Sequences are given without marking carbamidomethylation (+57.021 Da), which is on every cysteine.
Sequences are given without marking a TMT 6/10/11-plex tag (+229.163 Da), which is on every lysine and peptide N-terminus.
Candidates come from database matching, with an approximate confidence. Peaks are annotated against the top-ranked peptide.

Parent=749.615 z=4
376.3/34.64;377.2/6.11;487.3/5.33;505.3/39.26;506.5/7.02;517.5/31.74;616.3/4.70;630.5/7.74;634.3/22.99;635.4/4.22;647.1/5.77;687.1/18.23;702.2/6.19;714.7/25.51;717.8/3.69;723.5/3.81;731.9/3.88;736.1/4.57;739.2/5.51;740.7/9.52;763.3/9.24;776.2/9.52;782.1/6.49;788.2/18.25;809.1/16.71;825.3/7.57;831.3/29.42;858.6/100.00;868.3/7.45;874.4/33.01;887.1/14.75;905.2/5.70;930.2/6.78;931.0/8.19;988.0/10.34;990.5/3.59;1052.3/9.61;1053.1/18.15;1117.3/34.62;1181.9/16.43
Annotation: b11²⁺ (858.6) | y2 (505.3) | y1 (376.3) | b16²⁺ (1117.3) | b5²⁺ (517.5) | y3 (634.3) | b8²⁺ (687.1) | b10²⁺ (809.1) | b17²⁺ (1181.9) | b12²⁺ (887.1) | b14²⁺ (988.0) | b15²⁺ (1052.3) | y4 (763.3) | b7²⁺ (630.5) | y2 M+1 (506.5) | y1 M+1 (377.2) | y2-H2O (487.3) | y3-H2O (616.3) | y3 M+1 (635.4)
ID: ESDDKPEIEDVGSDEEEEEK (0.99)
Mods: only the fixed ones
Formula: C116[13C]12H202N25[15N]3O53
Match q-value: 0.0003
Protein match: Heat shock protein HSP 90-alpha (Hsp90aa1, P07901)
Protein positions: 251-270

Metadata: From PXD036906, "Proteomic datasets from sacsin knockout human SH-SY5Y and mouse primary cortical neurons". The analysed material came from Mus musculus. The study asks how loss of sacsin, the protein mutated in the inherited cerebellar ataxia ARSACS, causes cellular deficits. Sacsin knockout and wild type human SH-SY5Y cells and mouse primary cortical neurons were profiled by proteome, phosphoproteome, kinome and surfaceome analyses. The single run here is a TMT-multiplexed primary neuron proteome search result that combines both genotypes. Cleavage enzyme: trypsin. Fragmented by CID. Fragment m/z values are accurate only to about 0.5.